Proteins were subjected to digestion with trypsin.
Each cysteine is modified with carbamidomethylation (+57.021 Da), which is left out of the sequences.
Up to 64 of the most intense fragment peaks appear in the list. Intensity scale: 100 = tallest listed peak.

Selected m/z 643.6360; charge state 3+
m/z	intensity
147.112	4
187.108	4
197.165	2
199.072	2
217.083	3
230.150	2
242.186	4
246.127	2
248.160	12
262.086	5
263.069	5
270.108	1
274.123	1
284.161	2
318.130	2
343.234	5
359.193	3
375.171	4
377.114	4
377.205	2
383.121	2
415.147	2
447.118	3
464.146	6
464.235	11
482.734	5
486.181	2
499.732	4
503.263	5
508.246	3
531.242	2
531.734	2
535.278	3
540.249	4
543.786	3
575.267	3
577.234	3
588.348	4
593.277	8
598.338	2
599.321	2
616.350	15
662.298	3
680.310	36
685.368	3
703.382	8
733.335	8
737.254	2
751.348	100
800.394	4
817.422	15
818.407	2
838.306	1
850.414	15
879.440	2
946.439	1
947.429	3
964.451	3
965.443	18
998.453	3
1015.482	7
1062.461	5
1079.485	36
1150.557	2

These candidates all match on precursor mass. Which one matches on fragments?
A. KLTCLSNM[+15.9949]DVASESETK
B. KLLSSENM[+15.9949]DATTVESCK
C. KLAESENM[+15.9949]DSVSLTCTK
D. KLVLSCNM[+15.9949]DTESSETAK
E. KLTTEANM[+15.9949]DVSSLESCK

A: KLTCLSNM[+15.9949]DVASESETK. Matched b and y ions: 20 for A, 2 for B, 3 for C, 4 for D and 3 for E.

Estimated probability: 99%
Fragment matches: 751.348 = y7 | 1079.485 = b9 | 680.310 = y6 | 965.443 = y9 | 850.414 = y8 | 817.422 = b7 | 616.350 = b5 | 248.160 = y2 | 464.235 = y4 | 733.335 = b13(2+) | 593.277 = y5 | 703.382 = b6 | 1015.482 = b9-CH4SO | 464.146 = internal SNM[+15.9949]D | 262.086 = internal TC | 1062.461 = b9-NH3 | 482.734 = b8(2+) | 263.069 = internal M[+15.9949]D | 503.263 = b4 | 343.234 = b3 | 242.186 = b2 | 375.171 = internal LTC | 377.114 = internal NM[+15.9949]D | 540.249 = b9(2+) | 800.394 = b7-NH3 | 147.112 = y1 | 947.429 = b8-NH3 | 964.451 = b8 | 217.083 = internal SE | 575.267 = y5-H2O | 685.368 = b6-H2O | 359.193 = y3-H2O | 662.298 = y6-H2O | 531.734 = b9-NH3(2+) | 199.072 = internal SE-H2O | 230.150 = y2-H2O | 531.242 = b9-H2O(2+) | 377.205 = y3 | 246.127 = internal CL-CO | 318.130 = internal SET | 599.321 = b5-NH3 | 598.338 = b5-H2O | 274.123 = internal CL | 946.439 = b8-H2O